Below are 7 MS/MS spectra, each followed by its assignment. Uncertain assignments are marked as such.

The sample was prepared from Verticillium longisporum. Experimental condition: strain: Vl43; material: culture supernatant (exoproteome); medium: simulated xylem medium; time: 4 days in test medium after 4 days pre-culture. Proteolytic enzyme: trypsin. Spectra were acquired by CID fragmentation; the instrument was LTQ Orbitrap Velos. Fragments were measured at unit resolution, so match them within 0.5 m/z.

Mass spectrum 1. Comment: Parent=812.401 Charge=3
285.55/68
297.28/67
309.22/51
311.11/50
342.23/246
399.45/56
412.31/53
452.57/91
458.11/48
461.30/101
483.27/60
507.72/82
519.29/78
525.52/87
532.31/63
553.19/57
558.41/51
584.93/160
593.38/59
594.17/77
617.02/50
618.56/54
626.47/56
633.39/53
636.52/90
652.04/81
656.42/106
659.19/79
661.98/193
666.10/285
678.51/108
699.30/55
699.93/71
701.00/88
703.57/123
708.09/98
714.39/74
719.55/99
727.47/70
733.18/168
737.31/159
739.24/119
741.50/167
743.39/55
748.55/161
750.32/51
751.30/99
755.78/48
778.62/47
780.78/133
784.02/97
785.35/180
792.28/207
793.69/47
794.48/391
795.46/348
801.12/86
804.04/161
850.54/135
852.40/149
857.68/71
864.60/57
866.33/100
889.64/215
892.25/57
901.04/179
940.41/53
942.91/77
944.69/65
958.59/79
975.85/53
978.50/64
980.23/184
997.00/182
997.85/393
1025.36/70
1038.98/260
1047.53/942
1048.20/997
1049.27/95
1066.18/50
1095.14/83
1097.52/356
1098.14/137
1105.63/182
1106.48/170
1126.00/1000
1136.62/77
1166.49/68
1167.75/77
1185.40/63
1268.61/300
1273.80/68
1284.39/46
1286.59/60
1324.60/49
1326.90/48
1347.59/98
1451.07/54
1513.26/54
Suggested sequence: NAGVTSQGLW[Oxidation]HYPASITDTATTK
P(correct): 65%
Also possible: NAGVTSQGLWH[Oxidation]YPASITDTATTK, probability 5%
Same sequence; the site is what is uncertain.
Ion assignments, taking the likeliest candidate:
* 636.52 = y6
* 737.31 = y7 +T
* 850.54 = y8 +I
* 1105.63 = y11 +PAS
* 1268.61 = y12 +Y
* 703.57 = y13++ +H
* 889.64 = y16++ +GLW[Oxidation]
* 997.00 = y18++ +SQ
* 1047.53 = y19++ +T
* 1097.52 = y20++ +V
* 1126.00 = y21++ +G
* 342.23 = b4
* 1167.75 = b11
* 666.10 = b12++ +Y
* 714.39 = b13++ +P
* 793.69 = b15++ +AS

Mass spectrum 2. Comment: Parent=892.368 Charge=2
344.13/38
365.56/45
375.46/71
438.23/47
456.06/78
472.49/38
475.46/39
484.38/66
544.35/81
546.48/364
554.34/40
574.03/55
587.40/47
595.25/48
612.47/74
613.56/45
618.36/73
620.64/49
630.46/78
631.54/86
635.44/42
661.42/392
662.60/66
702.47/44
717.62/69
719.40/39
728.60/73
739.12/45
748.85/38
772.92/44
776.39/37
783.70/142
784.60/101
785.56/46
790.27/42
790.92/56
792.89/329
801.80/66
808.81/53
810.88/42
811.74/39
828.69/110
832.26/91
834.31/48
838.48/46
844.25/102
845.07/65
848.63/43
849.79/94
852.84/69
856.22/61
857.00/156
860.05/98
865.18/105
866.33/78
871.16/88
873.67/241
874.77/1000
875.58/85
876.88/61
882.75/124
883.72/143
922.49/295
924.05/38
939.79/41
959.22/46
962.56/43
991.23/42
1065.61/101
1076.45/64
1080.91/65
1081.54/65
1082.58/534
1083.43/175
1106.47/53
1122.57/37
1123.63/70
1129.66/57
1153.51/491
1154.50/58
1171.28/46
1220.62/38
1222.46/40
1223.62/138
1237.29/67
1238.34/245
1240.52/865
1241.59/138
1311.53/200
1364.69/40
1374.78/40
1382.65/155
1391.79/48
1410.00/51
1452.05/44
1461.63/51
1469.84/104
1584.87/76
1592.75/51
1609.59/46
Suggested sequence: AQN[Deamidated]SAASAC[Carbamidomethyl]NFDGNAER
P(correct): 90%
Also possible: AQ[Deamidated]NSAASAC[Carbamidomethyl]NFDGNAER, probability 5%
Same sequence; the site is what is uncertain.
Mods: deamidation on N3 and carbamidomethylation on C9
Ion assignments, taking the likeliest candidate:
* 375.46 = y3 +AER
* 546.48 = y5 +GN
* 661.42 = y6 +D
* 922.49 = y8 +NF
* 1082.58 = y9 +C[Carbamidomethyl]
* 1153.51 = y10 +A
* 1240.52 = y11 +S
* 1311.53 = y12 +A
* 1382.65 = y13 +A
* 1469.84 = y14 +S
* 792.89 = y15++ +N[Deamidated]
* 857.00 = y16++ +Q
* 544.35 = b6
* 631.54 = b7 +S
* 702.47 = b8 +A
* 1123.63 = b11 +C[Carbamidomethyl]NF
* 1238.34 = b12 +D
* 1609.59 = b16
* 1065.61 = y9-NH3
* 1223.62 = y11-NH3
* 1364.69 = y13-H2O
* 844.25 = b9-H2O
* 1106.47 = b11-NH3
* 1220.62 = b12-H2O
* 1592.75 = b16-NH3
* 883.72 = p-H2O++
* 662.60 = y6 isotope
* 845.07 = b9-H2O isotope
* 1083.43 = y9 isotope
* 1154.50 = y10 isotope
* 1241.59 = y11 isotope

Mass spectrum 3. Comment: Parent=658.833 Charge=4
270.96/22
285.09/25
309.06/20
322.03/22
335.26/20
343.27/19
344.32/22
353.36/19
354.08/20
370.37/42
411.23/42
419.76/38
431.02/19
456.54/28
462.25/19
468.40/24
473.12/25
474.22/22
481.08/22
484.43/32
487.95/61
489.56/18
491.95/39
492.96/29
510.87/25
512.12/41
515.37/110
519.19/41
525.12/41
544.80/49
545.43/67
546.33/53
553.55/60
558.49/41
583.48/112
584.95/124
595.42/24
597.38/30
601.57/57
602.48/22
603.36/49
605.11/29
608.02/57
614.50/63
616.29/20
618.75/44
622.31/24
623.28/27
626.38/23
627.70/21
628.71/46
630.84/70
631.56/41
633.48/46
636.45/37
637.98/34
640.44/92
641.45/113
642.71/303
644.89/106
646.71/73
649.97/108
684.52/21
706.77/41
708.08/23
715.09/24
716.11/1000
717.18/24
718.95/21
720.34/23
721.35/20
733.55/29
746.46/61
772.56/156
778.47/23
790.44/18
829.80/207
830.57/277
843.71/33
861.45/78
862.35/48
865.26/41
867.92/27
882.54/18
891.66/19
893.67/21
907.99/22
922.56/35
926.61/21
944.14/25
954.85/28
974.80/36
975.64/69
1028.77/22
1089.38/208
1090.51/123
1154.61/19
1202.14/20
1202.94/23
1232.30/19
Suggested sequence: TPDVAVYDIDLFDNTAETIAALHK
P(correct): 90%
Also possible: none
Mods: none | From protein: alpha-galactosidase (BN1708_001584, A0A0G4L416) | Protein positions: 67-90 | Peptide ends: one end was not made by the enzyme
Ion assignments:
* 468.40 = y4
* 584.95 = y11++
* 642.71 = y12++ +D
* 716.11 = y13++ +F
* 772.56 = y14++ +L
* 515.37 = y14+++
* 829.80 = y15++ +D
* 484.43 = b5
* 583.48 = b6 +V
* 746.46 = b7 +Y
* 861.45 = b8 +D
* 1089.38 = b10 +ID
* 862.35 = b8 isotope
* 1090.51 = b10 isotope

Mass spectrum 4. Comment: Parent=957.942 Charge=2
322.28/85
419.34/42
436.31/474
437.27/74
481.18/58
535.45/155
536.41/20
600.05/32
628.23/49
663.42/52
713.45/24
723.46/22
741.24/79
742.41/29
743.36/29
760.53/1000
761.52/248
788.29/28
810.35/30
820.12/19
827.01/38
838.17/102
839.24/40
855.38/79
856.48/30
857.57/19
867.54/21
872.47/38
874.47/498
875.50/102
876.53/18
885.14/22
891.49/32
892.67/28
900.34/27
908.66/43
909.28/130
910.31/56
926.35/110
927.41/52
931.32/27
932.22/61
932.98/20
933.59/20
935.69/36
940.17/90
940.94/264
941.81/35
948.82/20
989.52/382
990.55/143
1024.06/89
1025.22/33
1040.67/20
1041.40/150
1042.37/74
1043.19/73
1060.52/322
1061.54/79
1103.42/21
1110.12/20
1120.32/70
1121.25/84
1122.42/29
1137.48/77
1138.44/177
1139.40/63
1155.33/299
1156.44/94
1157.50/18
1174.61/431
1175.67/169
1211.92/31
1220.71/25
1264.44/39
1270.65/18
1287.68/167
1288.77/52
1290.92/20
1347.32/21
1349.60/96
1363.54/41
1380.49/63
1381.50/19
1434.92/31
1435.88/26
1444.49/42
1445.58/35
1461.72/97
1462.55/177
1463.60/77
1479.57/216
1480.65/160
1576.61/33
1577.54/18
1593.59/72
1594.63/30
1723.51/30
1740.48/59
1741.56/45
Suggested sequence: FDW[Dioxidation]FLNADNPQVNFR
P(correct): 90%
Also possible: none
Mods: dioxidation on W3
Ion assignments:
* 322.28 = y2 +FR
* 436.31 = y3 +N
* 535.45 = y4 +V
* 663.42 = y5 +Q
* 760.53 = y6 +P
* 874.47 = y7 +N
* 989.52 = y8 +D
* 1060.52 = y9 +A
* 1174.61 = y10 +N
* 1287.68 = y11 +L
* 1434.92 = y12 +F
* 827.01 = y13++ +W[Dioxidation]
* 481.18 = b3 +FDW[Dioxidation]
* 628.23 = b4 +F
* 741.24 = b5 +L
* 855.38 = b6 +N
* 926.35 = b7 +A
* 1041.40 = b8 +D
* 1155.33 = b9 +N
* 1380.49 = b11 +PQ
* 1479.57 = b12 +V
* 1593.59 = b13 +N
* 419.34 = y3-NH3
* 1270.65 = y11-NH3
* 723.46 = b5-H2O
* 838.17 = b6-NH3
* 909.28 = b7-NH3
* 1137.48 = b9-H2O
* 1138.44 = b9-NH3
* 1363.54 = b11-NH3
* 1461.72 = b12-H2O
* 1462.55 = b12-NH3
* 1576.61 = b13-NH3
* 713.45 = a5
* 437.27 = y3 isotope
* 536.41 = y4 isotope
* 761.52 = y6 isotope
* 839.24 = b6-NH3 isotope
* 875.50 = y7 isotope
* 910.31 = b7-NH3 isotope
* 927.41 = b7 isotope
* 990.55 = y8 isotope
* 1042.37 = b8 isotope
* 1061.54 = y9 isotope
* 1139.40 = b9-NH3 isotope
* 1156.44 = b9 isotope
* 1175.67 = y10 isotope
* 1288.77 = y11 isotope
* 1381.50 = b11 isotope
* 1435.88 = y12 isotope
* 1463.60 = b12-NH3 isotope
* 1480.65 = b12 isotope
* 1577.54 = b13-NH3 isotope
* 1594.63 = b13 isotope

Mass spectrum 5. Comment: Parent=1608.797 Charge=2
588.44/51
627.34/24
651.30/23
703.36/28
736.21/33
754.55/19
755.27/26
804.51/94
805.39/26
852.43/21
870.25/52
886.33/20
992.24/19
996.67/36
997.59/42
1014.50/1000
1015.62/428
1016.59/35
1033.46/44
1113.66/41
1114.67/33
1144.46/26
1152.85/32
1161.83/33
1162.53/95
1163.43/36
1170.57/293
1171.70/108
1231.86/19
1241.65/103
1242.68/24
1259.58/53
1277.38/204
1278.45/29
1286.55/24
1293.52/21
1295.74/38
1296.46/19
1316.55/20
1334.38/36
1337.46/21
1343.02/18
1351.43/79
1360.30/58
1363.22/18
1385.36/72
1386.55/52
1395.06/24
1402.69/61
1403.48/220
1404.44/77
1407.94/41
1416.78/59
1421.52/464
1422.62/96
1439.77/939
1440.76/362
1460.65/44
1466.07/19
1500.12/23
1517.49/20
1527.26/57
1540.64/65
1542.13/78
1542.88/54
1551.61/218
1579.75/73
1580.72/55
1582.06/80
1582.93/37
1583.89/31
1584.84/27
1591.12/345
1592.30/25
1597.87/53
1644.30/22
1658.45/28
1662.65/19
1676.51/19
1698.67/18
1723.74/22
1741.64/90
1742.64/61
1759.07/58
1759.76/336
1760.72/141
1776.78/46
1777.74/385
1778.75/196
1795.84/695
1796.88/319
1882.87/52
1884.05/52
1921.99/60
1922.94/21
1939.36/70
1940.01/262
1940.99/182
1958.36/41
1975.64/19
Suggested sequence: N[Deamidated]GIVIEQDYEN[Deamidated]GSPTGTPTAGVPITDLTINK
P(correct): 98%
Also possible: none
Mods: deamidation on N1 and deamidation on N11
Ion assignments:
* 588.44 = y5
* 703.36 = y6 +D
* 804.51 = y7 +T
* 1014.50 = y9 +PI
* 1113.66 = y10 +V
* 1170.57 = y11 +G
* 1241.65 = y12 +A
* 1439.77 = y14 +PT
* 1597.87 = y16 +GT
* 1795.84 = y18 +PT
* 1882.87 = y19 +S
* 1940.01 = y20 +G
* 1295.74 = y25++
* 1416.78 = y27++ +IE
* 1551.61 = y30++ +GIV
* 627.34 = b6
* 755.27 = b7 +Q
* 870.25 = b8 +D
* 1033.46 = b9 +Y
* 1162.53 = b10 +E
* 1277.38 = b11 +N[Deamidated]
* 1334.38 = b12 +G
* 1421.52 = b13 +S
* 1777.74 = b17
* 997.59 = y9-NH3
* 1579.75 = y16-H2O
* 1921.99 = y20-H2O
* 852.43 = b8-H2O
* 1144.46 = b10-H2O
* 1259.58 = b11-H2O
* 1316.55 = b12-H2O
* 1403.48 = b13-H2O
* 1759.76 = b17-H2O
* 805.39 = y7 isotope
* 1015.62 = y9 isotope
* 1114.67 = y10 isotope
* 1163.43 = b10 isotope
* 1171.70 = y11 isotope
* 1242.68 = y12 isotope
* 1278.45 = b11 isotope
* 1422.62 = b13 isotope
* 1440.76 = y14 isotope
* 1778.75 = b17 isotope
* 1796.88 = y18 isotope
* 1884.05 = y19 isotope
* 1940.99 = y20 isotope

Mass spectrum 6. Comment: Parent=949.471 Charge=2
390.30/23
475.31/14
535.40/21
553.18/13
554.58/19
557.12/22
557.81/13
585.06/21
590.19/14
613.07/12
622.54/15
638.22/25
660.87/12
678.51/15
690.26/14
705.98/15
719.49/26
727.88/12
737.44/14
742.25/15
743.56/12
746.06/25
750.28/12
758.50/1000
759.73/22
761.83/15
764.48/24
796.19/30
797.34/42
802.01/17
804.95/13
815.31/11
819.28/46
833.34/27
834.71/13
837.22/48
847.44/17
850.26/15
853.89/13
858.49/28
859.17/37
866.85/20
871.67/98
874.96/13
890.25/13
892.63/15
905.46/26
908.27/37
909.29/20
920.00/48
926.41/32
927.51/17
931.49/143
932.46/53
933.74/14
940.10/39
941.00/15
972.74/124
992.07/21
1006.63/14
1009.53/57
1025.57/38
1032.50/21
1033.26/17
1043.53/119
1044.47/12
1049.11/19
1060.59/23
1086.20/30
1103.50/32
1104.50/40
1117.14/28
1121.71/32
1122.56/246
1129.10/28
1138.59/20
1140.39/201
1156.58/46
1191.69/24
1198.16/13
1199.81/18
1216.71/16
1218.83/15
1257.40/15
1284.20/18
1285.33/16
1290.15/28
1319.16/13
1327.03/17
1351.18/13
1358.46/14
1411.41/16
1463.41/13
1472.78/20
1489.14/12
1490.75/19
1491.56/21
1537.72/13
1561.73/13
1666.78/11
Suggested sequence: TYDGW[Dioxidation]SLATIPASIASGR
P(correct): 85%
Also possible: none
Mods: dioxidation on W5
Ion assignments:
* 390.30 = y4
* 758.50 = y8
* 871.67 = y9 +I
* 972.74 = y10 +T
* 1043.53 = y11 +A
* 1156.58 = y12 +L
* 926.41 = b8
* 1140.39 = b10 +TI
* 1025.57 = y11-H2O
* 1138.59 = y12-H2O
* 837.22 = b7-H2O
* 908.27 = b8-H2O
* 1009.53 = b9-H2O
* 1122.56 = b10-H2O
* 909.29 = b8-H2O isotope
* 927.51 = b8 isotope
* 1044.47 = y11 isotope

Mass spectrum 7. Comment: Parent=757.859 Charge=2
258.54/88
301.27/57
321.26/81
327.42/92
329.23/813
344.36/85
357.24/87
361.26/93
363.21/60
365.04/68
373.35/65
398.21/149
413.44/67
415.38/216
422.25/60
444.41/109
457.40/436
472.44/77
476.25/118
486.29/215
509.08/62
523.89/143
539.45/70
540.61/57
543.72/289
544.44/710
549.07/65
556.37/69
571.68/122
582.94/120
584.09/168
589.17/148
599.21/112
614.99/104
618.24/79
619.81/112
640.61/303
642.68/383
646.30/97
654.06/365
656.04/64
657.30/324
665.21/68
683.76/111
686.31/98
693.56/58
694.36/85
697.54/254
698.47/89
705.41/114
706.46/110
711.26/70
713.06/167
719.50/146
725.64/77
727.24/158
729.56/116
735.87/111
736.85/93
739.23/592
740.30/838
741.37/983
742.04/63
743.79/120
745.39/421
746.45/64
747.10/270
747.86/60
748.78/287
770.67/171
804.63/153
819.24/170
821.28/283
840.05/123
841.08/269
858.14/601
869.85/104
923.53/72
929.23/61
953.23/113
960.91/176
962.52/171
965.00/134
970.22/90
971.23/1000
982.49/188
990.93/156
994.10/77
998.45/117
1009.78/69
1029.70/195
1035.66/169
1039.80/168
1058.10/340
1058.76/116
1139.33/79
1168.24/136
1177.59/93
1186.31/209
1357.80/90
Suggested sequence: C[Pyro-carbamidomethyl]VDGAC[Carbamidomethyl]VLLSQPGR
P(correct): 70%
Also possible: none
Ion assignments:
* 329.23 = y3 +PGR
* 457.40 = y4 +Q
* 544.44 = y5 +S
* 657.30 = y6 +L
* 770.67 = y7 +L
* 1029.70 = y9 +C[Carbamidomethyl]V
* 415.38 = b4
* 486.29 = b5 +A
* 646.30 = b6 +C[Carbamidomethyl]
* 745.39 = b7 +V
* 727.24 = b7-H2O
* 618.24 = a6
* 748.78 = p-H2O++
* 746.45 = b7 isotope